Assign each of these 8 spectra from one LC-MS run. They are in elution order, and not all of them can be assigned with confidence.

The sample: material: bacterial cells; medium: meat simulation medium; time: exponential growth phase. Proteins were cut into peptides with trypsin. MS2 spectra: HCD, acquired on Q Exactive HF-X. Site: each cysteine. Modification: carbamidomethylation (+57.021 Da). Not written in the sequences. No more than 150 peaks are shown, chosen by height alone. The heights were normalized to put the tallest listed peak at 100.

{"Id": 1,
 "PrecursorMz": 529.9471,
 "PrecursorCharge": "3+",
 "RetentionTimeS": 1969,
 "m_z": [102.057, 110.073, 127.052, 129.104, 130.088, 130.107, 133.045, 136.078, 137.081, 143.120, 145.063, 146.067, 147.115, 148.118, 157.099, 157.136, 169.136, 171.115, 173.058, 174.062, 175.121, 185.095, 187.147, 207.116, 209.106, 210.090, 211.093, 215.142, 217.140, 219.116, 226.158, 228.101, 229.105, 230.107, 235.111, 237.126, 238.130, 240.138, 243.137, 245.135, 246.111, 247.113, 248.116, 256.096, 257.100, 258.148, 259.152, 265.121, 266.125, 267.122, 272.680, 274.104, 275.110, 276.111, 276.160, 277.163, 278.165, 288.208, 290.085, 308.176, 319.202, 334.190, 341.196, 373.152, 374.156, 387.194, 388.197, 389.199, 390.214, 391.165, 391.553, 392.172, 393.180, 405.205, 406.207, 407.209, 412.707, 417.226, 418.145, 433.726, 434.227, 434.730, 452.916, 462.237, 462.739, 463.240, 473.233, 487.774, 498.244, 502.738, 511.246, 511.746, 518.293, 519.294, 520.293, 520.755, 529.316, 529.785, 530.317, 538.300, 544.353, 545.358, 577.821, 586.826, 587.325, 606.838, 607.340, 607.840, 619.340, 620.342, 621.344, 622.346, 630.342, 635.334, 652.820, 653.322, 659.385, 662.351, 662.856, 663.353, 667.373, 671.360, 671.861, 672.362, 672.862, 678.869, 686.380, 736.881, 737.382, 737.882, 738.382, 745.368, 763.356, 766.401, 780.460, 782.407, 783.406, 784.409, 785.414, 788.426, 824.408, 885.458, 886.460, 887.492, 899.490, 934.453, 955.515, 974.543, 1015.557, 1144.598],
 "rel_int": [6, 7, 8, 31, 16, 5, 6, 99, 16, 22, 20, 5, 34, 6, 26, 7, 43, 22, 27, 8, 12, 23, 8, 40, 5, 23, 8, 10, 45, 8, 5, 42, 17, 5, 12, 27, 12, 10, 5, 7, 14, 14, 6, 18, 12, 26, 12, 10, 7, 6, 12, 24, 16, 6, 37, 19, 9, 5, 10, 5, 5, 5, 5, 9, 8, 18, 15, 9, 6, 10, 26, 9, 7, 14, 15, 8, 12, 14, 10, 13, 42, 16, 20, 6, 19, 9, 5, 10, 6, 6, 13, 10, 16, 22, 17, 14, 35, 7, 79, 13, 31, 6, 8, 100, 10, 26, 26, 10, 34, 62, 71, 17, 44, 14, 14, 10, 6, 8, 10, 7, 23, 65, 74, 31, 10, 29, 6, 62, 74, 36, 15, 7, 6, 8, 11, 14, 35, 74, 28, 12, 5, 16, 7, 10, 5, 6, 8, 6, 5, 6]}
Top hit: VAICEQVEDPKTAK
How sure: 90%
Annotation: 102.057 Imm-E, 129.104 y1-H2O, 130.088 y1-NH3, 130.107 y1-H2O iso1, 133.045 Imm-C(cam), 143.120 a2, 147.115 y1, 148.118 y1 iso1, 171.115 b2, 272.680 y5^2+, 319.202 y3, 544.353 y5, 545.358 y5 iso1, 652.820 y11^2+, 653.322 y11^2+ iso1, 659.385 y6, 788.426 y7, 887.492 y8, 1015.557 y9, 1144.598 y10

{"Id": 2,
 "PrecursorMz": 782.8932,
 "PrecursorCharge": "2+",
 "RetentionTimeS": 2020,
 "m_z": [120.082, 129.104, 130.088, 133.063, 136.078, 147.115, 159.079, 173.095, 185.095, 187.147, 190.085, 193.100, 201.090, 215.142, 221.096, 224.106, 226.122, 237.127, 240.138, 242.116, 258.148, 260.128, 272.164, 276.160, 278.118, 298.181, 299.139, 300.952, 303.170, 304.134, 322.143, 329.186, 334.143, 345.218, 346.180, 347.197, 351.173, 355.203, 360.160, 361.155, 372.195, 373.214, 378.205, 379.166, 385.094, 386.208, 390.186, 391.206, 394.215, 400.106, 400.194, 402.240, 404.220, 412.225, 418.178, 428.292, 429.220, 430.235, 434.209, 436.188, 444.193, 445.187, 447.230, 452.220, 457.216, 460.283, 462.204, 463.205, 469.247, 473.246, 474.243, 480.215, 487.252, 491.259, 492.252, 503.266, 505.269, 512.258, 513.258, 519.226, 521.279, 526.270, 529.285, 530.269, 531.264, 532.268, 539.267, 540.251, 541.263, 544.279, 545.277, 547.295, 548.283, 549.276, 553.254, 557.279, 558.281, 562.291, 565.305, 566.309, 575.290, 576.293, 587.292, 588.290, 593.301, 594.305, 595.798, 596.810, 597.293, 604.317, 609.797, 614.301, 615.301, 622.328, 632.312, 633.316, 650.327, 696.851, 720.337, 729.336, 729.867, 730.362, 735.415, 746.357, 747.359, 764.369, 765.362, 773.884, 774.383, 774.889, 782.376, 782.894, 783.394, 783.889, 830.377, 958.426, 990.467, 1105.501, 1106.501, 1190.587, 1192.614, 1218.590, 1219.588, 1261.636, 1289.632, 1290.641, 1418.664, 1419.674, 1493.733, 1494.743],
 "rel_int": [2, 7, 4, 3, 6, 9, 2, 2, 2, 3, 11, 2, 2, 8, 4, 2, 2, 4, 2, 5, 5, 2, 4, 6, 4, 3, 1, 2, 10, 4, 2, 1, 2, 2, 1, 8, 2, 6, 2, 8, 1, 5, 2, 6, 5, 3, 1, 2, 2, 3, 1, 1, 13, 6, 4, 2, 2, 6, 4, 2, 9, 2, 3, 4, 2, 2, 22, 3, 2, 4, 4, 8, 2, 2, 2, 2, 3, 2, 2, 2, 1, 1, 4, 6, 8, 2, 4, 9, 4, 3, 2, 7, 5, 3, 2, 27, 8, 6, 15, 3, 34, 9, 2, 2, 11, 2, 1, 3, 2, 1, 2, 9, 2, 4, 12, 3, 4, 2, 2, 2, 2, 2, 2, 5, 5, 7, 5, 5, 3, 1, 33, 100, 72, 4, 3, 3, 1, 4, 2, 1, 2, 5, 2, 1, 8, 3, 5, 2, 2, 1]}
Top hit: ATAEGERDQFLAEK
How sure: 99%
Annotation: 120.082 Imm-F, 129.104 y1-H2O, 130.088 y1-NH3, 147.115 y1, 173.095 b2, 226.122 b3-H2O, 258.148 y2-H2O, 276.160 y2, 329.186 y3-H2O, 347.197 y3, 460.283 y4, 553.254 b10^2+, 588.290 y10-NH3^2+, 596.810 y10^2+, 609.797 b11^2+, 696.851 y12^2+, 735.415 y6, 773.884 prec-H2O^2+, 774.383 prec-H2O^2+ iso1, 774.889 prec-H2O^2+ iso2, 782.894 prec^2+, 783.394 prec^2+ iso1, 783.889 prec^2+ iso2, 830.377 b8, 958.426 b9, 1105.501 b10, 1106.501 b10 iso1, 1192.614 y10, 1218.590 b11, 1219.588 b11 iso1, 1261.636 a12, 1289.632 b12, 1290.641 b12 iso1, 1418.664 b13, 1419.674 b13 iso1, 1493.733 y13, 1494.743 y13 iso1

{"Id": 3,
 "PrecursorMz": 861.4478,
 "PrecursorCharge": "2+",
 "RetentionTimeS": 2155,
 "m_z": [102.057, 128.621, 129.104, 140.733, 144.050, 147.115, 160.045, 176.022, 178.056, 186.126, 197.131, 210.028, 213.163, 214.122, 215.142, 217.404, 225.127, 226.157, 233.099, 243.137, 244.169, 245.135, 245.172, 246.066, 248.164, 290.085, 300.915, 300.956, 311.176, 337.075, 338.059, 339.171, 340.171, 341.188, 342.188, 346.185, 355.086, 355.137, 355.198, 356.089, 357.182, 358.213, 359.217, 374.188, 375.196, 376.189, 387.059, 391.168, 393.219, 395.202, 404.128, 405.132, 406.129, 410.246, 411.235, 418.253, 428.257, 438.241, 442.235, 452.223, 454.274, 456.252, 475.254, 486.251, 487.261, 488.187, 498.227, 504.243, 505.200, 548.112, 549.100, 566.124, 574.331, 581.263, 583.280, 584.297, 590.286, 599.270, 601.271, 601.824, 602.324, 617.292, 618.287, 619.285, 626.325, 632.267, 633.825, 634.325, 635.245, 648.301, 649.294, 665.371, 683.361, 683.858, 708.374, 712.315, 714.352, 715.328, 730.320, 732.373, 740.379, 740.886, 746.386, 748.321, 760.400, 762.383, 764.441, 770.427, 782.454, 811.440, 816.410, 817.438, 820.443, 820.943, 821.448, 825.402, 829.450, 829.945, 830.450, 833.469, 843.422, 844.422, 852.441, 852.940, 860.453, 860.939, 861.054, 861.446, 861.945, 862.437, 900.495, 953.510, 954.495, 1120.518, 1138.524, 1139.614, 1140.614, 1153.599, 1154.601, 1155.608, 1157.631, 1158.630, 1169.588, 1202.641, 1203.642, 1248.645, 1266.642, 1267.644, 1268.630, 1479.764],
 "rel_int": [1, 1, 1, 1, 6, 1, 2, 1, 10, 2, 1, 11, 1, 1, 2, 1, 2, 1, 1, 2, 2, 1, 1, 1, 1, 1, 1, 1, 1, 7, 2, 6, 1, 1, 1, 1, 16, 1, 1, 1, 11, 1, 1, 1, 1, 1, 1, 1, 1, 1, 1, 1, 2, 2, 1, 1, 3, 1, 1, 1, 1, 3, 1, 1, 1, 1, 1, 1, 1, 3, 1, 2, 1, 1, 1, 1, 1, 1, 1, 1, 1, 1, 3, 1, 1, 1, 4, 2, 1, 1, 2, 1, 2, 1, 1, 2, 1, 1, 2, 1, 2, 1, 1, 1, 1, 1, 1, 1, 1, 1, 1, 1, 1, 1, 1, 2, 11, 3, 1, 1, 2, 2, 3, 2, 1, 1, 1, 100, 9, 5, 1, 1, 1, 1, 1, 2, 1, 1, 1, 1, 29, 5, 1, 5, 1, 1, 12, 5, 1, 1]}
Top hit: EINVPSEKLESTM[+15.9949]TK
How sure: 99%
Annotation: 102.057 a1, 129.104 y1-H2O, 147.115 y1, 215.142 a2, 225.127 b2-H2O, 243.137 b2, 248.164 y2, 311.176 int NVP, 339.171 b3-H2O, 340.171 b3-H2O iso1, 357.182 b3, 395.202 y3, 428.257 a4, 438.241 b4-H2O, 442.235 int PSEK, 456.252 b4, 583.280 y5, 601.824 y11-CH4SO^2+, 602.324 y11-CH4SO^2+ iso1, 633.825 y11^2+, 634.325 y11^2+ iso1, 683.361 y12^2+, 683.858 y12^2+ iso1, 740.379 y13^2+, 740.886 y13^2+ iso1, 829.450 prec-CH4SO^2+, 829.945 prec-CH4SO^2+ iso1, 830.450 prec-CH4SO^2+ iso2, 852.441 prec-H2O^2+, 852.940 prec-H2O^2+ iso1, 861.446 prec^2+, 861.945 prec^2+ iso1, 953.510 y8, 1139.614 b10, 1140.614 b10 iso1, 1169.588 y10, 1202.641 y11-CH4SO, 1203.642 y11-CH4SO iso1, 1266.642 y11, 1267.644 y11 iso1, 1479.764 y13

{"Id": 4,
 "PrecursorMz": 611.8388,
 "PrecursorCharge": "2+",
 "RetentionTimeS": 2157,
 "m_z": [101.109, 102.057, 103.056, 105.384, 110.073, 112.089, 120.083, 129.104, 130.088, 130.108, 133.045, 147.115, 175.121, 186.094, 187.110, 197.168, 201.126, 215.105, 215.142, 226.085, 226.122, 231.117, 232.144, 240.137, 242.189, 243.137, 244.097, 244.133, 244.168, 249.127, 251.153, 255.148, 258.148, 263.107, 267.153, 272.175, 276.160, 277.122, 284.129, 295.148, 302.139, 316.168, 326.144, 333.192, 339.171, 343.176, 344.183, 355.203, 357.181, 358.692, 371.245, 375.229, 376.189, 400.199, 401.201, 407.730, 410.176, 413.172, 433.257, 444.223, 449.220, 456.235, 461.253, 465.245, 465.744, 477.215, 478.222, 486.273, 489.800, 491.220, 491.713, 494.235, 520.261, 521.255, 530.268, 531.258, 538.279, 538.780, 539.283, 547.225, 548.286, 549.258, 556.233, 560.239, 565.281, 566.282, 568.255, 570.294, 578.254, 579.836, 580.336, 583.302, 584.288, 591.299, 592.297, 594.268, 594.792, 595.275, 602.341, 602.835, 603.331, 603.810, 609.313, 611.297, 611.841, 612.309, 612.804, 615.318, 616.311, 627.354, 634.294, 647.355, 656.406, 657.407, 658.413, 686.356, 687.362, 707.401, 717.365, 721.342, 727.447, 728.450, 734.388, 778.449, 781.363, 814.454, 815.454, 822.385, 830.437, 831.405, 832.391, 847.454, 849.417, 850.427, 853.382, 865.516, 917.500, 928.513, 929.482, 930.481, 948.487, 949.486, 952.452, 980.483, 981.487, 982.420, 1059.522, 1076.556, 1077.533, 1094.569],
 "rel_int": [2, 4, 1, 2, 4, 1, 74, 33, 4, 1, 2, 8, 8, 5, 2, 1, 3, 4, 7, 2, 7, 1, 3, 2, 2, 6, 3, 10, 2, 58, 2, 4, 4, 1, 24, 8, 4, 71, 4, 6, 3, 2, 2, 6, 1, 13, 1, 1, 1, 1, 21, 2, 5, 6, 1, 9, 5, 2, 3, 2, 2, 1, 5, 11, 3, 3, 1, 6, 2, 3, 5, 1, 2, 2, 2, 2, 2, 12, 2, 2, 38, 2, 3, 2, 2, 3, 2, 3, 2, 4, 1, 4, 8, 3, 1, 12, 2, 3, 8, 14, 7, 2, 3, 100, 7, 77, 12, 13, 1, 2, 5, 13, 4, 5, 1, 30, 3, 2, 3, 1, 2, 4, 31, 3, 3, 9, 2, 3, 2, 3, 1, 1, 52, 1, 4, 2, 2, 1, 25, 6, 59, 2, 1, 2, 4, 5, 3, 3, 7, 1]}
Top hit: KLTVFPENM[+15.9949]K
How sure: 80%
Annotation: 101.109 a1, 102.057 Imm-E, 120.083 Imm-F, 129.104 y1-H2O, 130.088 y1-NH3, 130.108 y1-H2O iso1, 147.115 y1, 242.189 b2, 277.122 y2-NH3, 530.268 b9-NH3^2+, 538.780 b9^2+, 539.283 b9^2+ iso1, 570.294 y5-CH4SO, 579.836 prec-CH4SO^2+, 580.336 prec-CH4SO^2+ iso1, 602.835 prec-H2O^2+, 611.841 prec^2+, 634.294 y5, 717.365 y6-CH4SO, 781.363 y6, 981.487 y8, 1059.522 b9-NH3, 1076.556 b9, 1077.533 y9-NH3, 1094.569 y9
Likely interfering peptide: FFDKAEDVPR, 2+, precursor 612.32. Ions: 175.121 y1, 272.175 y2, 295.148 b2, 371.245 y3, 410.176 b3, 486.273 y4, 609.313 b5, 615.318 y5, 686.356 y6, 814.454 y7, 853.382 b7, 929.482 y8, 952.452 b8

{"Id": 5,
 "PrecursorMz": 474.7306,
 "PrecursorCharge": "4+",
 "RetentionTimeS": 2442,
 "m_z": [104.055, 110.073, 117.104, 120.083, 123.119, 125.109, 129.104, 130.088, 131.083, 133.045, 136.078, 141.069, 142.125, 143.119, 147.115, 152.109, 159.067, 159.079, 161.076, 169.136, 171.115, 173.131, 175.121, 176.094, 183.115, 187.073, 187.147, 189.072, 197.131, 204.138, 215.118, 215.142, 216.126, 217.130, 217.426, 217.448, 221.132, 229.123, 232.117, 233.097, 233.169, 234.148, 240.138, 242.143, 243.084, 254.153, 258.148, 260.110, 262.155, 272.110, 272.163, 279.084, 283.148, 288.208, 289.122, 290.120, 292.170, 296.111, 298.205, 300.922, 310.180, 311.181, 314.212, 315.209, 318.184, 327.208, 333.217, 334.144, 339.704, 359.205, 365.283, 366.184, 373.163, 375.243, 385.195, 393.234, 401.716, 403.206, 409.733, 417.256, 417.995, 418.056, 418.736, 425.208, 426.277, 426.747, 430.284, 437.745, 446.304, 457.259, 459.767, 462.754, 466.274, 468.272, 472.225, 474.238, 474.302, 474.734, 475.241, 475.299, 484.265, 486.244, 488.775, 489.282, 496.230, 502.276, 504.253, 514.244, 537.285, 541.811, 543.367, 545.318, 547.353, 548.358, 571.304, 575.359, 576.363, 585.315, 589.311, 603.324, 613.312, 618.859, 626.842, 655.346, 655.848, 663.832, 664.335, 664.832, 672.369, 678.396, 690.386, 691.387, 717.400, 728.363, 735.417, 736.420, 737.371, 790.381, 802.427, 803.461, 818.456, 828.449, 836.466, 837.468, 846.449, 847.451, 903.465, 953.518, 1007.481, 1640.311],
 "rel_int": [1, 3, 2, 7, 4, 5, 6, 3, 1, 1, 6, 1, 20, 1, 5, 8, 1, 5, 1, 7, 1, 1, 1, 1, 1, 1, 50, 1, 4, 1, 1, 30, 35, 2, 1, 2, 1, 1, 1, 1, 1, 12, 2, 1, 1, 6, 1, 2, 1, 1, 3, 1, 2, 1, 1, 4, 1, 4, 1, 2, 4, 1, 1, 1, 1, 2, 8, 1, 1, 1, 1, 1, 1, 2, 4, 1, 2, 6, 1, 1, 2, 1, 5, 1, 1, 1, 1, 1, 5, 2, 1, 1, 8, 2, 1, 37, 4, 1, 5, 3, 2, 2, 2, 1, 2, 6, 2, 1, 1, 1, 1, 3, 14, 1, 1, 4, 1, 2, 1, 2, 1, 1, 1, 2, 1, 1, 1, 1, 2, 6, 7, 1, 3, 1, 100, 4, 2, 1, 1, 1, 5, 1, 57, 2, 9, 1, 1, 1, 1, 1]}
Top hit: VCYFTANHIDHIDYK
How sure: 90%
Annotation: 110.073 Imm-H, 120.083 Imm-F, 129.104 y1-H2O, 130.088 y1-NH3, 133.045 Imm-C(cam), 136.078 Imm-Y, 147.115 y1, 232.117 a2, 260.110 b2, 292.170 y2-H2O, 310.180 y2, 311.181 y2 iso1, 425.208 y3, 474.734 prec^4+, 613.312 y10^2+, 663.832 y11^2+, 664.335 y11^2+ iso1, 664.832 y11^2+ iso2, 728.363 y12-H2O^2+, 737.371 y12^2+, 790.381 y6, 903.465 y7
Likely interfering peptide: LTGMTLVSK, 2+, precursor 475.28. Ions: 215.142 b2, 234.148 y2, 272.163 b3, 333.217 y3, 403.206 b4, 446.304 y4, 504.253 b5, 547.353 y5, 678.396 y6, 735.417 y7, 836.466 y8

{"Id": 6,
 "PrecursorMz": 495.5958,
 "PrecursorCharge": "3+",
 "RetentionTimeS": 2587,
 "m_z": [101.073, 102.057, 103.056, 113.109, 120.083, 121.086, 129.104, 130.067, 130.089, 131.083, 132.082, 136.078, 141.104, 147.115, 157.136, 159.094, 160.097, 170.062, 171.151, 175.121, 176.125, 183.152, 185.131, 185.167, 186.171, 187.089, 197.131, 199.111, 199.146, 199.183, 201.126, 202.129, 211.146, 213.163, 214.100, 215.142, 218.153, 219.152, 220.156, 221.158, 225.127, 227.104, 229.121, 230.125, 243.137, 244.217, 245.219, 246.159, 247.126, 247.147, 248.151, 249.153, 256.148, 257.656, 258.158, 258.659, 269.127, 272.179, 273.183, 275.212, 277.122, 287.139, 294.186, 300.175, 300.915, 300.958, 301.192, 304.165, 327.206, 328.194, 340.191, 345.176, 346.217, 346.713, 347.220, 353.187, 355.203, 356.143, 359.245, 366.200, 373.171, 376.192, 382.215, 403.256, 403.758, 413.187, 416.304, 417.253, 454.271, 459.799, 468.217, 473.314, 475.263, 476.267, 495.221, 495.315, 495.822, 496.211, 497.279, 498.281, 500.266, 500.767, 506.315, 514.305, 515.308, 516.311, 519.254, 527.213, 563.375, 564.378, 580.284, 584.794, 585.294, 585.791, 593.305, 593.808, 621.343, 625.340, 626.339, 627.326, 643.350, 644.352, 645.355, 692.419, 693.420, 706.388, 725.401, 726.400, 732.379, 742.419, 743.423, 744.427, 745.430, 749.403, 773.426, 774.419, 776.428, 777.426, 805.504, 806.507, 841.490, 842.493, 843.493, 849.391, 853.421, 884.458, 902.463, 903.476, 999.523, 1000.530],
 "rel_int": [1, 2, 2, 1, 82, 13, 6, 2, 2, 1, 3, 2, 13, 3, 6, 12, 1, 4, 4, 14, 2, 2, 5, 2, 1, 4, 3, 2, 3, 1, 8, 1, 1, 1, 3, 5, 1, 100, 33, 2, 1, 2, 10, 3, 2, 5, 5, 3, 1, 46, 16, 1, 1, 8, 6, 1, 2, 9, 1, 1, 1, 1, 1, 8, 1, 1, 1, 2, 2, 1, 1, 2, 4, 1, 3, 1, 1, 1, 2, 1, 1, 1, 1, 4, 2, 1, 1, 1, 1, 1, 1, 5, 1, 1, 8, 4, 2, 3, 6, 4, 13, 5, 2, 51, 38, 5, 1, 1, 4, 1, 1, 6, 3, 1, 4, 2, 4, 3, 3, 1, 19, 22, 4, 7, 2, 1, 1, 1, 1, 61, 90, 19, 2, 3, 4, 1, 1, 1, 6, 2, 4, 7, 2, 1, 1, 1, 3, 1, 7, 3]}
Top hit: LWWPEGNEPTKK
How sure: 90%
Annotation: 102.057 Imm-E, 129.104 y1-H2O, 130.089 y1-NH3, 147.115 y1, 159.094 Imm-W, 160.097 Imm-W iso1, 272.179 a2, 273.183 a2 iso1, 275.212 y2, 300.175 b2, 473.314 y4, 500.266 y9^2+, 500.767 y9^2+ iso1, 584.794 y10-NH3^2+, 585.294 y10-NH3^2+ iso1, 585.791 y10-NH3^2+ iso2, 593.305 y10^2+, 593.808 y10^2+ iso1, 773.426 y7, 884.458 y8-H2O, 902.463 y8, 999.523 y9, 1000.530 y9 iso1
Likely interfering peptide: FVVEPLER, 2+, precursor 494.78. Ions: 175.121 y1, 247.147 b2, 304.165 y2, 346.217 b3, 417.253 y3, 475.263 b4, 514.305 y4, 643.350 y5, 742.419 y6, 841.490 y7

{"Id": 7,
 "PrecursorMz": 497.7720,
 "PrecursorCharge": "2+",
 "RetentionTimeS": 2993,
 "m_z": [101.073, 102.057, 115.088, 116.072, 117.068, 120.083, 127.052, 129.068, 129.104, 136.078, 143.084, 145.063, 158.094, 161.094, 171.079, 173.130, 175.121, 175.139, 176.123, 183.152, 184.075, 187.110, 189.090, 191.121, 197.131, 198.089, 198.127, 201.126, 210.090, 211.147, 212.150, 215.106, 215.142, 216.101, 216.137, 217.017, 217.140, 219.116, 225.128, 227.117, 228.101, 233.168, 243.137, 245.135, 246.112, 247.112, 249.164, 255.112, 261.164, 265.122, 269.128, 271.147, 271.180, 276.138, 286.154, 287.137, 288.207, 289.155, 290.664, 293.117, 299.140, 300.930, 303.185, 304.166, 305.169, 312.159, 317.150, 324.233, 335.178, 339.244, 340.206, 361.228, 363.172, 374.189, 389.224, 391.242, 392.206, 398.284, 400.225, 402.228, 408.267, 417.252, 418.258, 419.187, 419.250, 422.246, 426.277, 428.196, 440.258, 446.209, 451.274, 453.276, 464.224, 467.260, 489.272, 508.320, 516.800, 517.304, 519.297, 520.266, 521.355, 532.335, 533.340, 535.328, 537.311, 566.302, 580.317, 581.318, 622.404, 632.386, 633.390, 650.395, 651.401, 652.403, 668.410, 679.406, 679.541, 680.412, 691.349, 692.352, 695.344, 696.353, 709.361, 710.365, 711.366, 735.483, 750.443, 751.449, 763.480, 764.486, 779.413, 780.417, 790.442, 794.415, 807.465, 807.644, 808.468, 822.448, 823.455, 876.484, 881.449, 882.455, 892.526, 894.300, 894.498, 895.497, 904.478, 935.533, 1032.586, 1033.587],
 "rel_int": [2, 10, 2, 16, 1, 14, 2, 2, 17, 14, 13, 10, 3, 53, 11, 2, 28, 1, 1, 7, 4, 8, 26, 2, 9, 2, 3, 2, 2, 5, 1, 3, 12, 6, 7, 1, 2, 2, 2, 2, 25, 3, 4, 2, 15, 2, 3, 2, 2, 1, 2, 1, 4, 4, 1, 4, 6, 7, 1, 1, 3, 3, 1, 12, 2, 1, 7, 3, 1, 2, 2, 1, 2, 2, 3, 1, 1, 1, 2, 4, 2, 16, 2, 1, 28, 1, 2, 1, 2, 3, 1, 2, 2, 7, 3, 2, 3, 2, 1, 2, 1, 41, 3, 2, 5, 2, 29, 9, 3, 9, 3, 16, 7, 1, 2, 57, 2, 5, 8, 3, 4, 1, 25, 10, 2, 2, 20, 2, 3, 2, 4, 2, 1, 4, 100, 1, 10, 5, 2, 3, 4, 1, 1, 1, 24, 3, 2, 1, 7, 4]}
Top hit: LSVEDYLR
How sure: 90%
Annotation: 102.057 Imm-E, 136.078 Imm-Y, 158.094 y1-NH3, 173.130 a2, 175.121 y1, 176.123 y1 iso1, 201.126 b2, 271.180 y2-NH3, 288.207 y2, 451.274 y3, 566.302 y4, 695.344 y5, 696.353 y5 iso1, 794.415 y6, 881.449 y7, 882.455 y7 iso1
Likely interfering peptide: TSGAFIMLR, 2+, precursor 498.27. Ions: 189.090 b2, 246.112 b3, 317.150 b4, 419.250 y3, 464.224 b5, 532.335 y4, 679.406 y5, 750.443 y6, 807.465 y7, 894.498 y8

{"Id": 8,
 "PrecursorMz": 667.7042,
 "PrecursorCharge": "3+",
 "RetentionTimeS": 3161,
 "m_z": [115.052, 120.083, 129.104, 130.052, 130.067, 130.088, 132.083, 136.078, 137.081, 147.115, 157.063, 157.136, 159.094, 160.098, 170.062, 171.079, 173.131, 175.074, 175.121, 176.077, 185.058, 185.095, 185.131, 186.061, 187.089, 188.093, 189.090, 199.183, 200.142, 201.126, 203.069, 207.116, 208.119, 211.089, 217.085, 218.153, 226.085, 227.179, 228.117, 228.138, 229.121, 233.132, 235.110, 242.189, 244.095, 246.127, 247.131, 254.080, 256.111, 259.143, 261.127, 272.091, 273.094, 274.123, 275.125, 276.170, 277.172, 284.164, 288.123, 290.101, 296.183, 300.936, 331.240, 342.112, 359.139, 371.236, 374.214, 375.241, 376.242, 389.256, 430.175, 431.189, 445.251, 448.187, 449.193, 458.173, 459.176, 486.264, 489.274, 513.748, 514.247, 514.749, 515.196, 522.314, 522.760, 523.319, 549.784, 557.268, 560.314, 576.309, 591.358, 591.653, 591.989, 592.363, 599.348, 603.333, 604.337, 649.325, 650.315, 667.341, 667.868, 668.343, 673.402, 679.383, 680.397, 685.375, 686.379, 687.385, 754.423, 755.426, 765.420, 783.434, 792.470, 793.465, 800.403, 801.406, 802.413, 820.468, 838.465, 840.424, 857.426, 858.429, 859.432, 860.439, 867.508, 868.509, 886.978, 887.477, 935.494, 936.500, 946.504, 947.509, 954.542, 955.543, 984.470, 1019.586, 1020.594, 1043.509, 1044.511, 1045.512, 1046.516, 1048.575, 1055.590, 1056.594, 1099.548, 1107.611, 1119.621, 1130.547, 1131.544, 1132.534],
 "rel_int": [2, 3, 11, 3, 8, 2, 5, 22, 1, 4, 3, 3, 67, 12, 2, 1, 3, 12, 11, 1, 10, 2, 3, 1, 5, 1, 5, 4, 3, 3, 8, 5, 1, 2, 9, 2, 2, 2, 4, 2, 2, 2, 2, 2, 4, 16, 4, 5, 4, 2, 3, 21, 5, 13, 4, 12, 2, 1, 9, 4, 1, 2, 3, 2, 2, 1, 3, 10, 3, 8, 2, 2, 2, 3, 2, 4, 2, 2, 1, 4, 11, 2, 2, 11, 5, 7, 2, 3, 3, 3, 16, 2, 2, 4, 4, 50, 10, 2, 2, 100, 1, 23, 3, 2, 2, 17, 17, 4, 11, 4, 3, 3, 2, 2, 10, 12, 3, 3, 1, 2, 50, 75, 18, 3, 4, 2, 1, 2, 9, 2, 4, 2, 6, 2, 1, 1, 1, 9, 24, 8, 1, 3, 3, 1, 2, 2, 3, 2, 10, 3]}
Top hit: LKELDPSYTSLYPYLAK
How sure: 90%
Annotation: 129.104 y1-H2O, 130.088 y1-NH3, 136.078 Imm-Y, 137.081 Imm-Y iso1, 147.115 y1, 200.142 y2-H2O, 201.126 y2-NH3, 218.153 y2, 242.189 b2, 296.183 y5^2+, 331.240 y3, 371.236 b3, 591.358 y5, 592.363 y5 iso1, 599.348 b5, 754.423 y6, 755.426 y6 iso1, 765.420 b7-H2O, 783.434 b7, 867.508 y7, 868.509 y7 iso1, 935.494 y16-H2O^2+, 946.504 b8, 947.509 b8 iso1, 954.542 y8, 955.543 y8 iso1, 1055.590 y9, 1056.594 y9 iso1
Likely interfering peptide: DSSWGDYFVTR, 2+, precursor 666.81. Ions: 175.121 y1, 203.069 b2, 276.170 y2, 290.101 b3, 375.241 y3, 522.314 y4, 685.375 y5, 800.403 y6, 857.426 y7, 1043.509 y8, 1130.547 y9